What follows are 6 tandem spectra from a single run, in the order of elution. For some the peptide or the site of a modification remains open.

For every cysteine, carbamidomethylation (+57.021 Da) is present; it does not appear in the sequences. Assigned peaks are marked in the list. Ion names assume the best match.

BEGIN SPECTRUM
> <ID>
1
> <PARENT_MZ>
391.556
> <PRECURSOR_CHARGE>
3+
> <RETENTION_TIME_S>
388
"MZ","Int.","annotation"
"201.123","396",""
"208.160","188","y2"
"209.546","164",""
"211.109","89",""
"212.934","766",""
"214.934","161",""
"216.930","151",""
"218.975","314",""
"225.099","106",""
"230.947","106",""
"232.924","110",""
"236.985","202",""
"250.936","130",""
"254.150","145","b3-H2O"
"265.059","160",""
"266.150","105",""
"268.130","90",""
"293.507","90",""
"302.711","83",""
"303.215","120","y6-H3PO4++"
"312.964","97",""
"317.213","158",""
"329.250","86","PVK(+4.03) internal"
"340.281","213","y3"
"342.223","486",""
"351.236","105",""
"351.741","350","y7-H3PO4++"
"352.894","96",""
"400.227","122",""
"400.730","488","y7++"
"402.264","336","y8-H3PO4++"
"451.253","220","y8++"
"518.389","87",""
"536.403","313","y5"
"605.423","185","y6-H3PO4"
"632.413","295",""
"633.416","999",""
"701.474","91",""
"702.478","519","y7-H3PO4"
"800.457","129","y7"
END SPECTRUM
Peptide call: ATVTPS(+79.97)PVK(+4.03)GK(+4.03)
Assignment confidence: 99%

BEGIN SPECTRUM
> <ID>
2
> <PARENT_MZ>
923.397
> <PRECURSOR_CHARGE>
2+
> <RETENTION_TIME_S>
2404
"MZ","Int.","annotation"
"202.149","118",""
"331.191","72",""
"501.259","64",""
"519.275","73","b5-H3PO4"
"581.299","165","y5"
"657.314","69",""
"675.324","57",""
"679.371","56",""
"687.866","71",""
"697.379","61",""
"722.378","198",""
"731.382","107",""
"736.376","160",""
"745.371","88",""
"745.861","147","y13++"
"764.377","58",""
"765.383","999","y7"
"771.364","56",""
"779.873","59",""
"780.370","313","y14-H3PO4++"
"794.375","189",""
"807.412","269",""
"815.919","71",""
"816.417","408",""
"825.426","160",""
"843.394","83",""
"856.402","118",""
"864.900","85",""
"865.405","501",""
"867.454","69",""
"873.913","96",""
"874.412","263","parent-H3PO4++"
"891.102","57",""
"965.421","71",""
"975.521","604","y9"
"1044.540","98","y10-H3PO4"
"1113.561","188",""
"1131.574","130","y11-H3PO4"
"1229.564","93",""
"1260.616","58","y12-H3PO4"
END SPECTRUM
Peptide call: TSS(+79.97)K(+4.03)ESS(+79.97)PIPSPTSDR(+6.02)
Assignment confidence: 75%
Could also be: T(+79.97)SSK(+4.03)ESS(+79.97)PIPSPTSDR(+6.02) 10%; TSS(+79.97)K(+4.03)ES(+79.97)SPIPSPTSDR(+6.02) 5%
Too few site-determining ions to place the modification firmly.

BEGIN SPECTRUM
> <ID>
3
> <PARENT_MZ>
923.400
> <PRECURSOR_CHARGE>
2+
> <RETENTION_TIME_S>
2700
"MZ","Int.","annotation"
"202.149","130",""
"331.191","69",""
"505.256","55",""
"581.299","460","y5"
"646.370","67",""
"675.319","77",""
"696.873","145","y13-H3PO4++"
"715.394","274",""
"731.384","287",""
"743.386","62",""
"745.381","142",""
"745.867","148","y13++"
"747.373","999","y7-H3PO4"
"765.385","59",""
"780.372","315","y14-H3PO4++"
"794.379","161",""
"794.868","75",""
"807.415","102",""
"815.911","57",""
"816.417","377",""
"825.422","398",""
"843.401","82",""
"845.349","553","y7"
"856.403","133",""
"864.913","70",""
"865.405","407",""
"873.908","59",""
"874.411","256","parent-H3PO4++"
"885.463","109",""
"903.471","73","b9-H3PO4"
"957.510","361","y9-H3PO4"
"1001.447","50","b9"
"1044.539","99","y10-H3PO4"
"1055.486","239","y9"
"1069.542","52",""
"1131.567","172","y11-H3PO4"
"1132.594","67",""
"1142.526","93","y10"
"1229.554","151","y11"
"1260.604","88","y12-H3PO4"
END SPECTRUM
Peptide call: TSS(+79.97)K(+4.03)ESSPIPS(+79.97)PTSDR(+6.02)
Assignment confidence: 90%
Could also be: T(+79.97)SSK(+4.03)ESSPIPS(+79.97)PTSDR(+6.02) 5%
Too few site-determining ions to place the modification firmly.

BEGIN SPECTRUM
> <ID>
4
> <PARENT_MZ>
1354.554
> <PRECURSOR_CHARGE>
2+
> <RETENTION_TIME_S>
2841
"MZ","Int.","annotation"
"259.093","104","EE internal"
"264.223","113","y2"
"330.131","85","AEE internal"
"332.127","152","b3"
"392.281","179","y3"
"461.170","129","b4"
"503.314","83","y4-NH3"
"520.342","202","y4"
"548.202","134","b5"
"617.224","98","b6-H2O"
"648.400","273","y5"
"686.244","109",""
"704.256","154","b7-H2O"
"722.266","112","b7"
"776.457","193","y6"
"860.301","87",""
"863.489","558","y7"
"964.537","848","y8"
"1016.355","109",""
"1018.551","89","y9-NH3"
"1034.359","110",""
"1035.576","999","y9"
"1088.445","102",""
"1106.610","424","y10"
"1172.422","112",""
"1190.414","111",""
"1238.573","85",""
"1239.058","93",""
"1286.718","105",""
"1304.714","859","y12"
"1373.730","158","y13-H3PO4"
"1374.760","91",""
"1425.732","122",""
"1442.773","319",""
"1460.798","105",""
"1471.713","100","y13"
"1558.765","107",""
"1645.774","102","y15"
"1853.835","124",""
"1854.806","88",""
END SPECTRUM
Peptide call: MAEESSSS(+79.97)SSSSS(+79.97)PTAATSQQQQLK(+4.03)
Assignment confidence: 30%
Could also be: MAEESSSSS(+79.97)SSSS(+79.97)PTAATSQQQQLK(+4.03) 30%; MAEESSSSSS(+79.97)SSS(+79.97)PTAATSQQQQLK(+4.03) 20%; MAEESSS(+79.97)SSSSSS(+79.97)PTAATSQQQQLK(+4.03) 5%
Too few site-determining ions to place the modification firmly.

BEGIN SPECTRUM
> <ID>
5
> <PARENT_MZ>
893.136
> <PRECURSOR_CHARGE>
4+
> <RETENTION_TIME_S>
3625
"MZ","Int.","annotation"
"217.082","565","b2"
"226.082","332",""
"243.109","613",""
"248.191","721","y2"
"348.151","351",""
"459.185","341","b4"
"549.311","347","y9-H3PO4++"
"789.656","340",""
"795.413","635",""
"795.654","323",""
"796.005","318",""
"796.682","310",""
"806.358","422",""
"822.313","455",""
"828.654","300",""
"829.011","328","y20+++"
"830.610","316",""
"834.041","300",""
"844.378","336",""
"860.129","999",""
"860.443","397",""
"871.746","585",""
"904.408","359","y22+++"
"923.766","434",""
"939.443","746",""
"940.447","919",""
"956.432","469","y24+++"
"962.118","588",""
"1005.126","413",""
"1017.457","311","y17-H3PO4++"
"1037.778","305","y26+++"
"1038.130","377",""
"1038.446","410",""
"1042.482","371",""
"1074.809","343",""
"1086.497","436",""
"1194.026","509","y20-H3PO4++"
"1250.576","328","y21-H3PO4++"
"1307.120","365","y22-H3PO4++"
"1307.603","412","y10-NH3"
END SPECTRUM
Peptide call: DTNQEDGVIISEHGEDEMDMES(+79.97)EK(+4.03)EEEK(+4.03)PK(+4.03)
Assignment confidence: 90%

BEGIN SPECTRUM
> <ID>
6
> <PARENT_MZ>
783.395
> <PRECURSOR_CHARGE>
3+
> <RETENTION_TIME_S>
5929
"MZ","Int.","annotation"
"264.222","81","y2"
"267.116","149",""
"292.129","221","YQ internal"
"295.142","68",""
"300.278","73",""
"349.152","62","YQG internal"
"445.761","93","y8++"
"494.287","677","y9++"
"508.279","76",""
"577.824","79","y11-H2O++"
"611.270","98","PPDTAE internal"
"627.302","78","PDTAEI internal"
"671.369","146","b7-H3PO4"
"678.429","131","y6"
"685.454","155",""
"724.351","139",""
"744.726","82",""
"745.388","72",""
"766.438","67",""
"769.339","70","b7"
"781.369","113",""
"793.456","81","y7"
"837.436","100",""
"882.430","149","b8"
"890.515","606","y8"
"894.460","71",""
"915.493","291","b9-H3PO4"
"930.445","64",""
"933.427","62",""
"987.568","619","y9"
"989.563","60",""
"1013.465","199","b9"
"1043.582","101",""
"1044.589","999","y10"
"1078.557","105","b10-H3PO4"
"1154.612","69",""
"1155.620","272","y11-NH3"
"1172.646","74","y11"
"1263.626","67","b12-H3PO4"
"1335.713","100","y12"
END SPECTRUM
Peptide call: GSK(+4.03)S(+79.97)PDLLMYQGPPDTAEIIK(+4.03)
Assignment confidence: 80%
Could also be: GS(+79.97)K(+4.03)SPDLLMYQGPPDTAEIIK(+4.03) 15%
Too few site-determining ions to place the modification firmly.

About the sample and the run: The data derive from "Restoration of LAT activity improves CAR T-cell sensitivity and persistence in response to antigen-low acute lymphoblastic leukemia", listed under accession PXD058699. The sample was taken from Homo sapiens. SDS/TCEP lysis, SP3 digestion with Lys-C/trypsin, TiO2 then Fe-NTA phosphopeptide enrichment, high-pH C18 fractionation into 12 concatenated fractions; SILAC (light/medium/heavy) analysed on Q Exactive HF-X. Experimental condition: strain: Jurkat (CD22BBz CAR clone) co-incubated with NALM6; material: cells; time: 15 min co-incubation; extract: phosphopeptides (TiO2 and Fe-NTA enrichment); fraction: high pH fraction 5. Proteins were subjected to digestion with trypsin. The instrument was Q Exactive HF-X, and the fragmentation method was HCD.